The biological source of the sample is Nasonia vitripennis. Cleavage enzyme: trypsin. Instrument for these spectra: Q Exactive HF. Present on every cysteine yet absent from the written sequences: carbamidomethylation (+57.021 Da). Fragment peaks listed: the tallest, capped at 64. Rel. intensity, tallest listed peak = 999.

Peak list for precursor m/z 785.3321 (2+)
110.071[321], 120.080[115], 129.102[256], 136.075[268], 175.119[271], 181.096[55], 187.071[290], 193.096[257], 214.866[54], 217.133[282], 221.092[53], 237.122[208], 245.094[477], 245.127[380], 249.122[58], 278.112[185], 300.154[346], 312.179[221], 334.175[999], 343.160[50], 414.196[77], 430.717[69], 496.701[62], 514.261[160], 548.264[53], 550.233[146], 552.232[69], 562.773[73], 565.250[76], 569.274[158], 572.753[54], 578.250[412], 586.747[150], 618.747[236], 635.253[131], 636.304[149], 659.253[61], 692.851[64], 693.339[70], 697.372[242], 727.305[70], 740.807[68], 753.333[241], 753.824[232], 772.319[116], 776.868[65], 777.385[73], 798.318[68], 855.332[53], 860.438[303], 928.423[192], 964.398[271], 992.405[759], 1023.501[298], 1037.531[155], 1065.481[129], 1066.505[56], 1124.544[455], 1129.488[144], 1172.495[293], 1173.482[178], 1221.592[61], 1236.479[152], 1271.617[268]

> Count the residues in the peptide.
Residue count: 14.

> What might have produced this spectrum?
GYGYHGYGHPM[Oxidation]PFA, high, 98%

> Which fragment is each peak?
237.12 y2
334.18 y3
1129.49 y10
565.25 y10++
221.09 b2
278.11 b3
635.25 b6
798.32 b7
855.33 b8
992.41 b9
496.70 b9++
1236.48 b11
618.75 b11++
740.81 b13++
514.26 y5-CH4SO
928.42 y9-CH4SO
1065.48 y10-CH4SO
1172.50 b11-CH4SO
193.10 a2
964.40 a9
753.33 prec-CH4SO++
110.07 imm. H
120.08 imm. F
136.08 imm. Y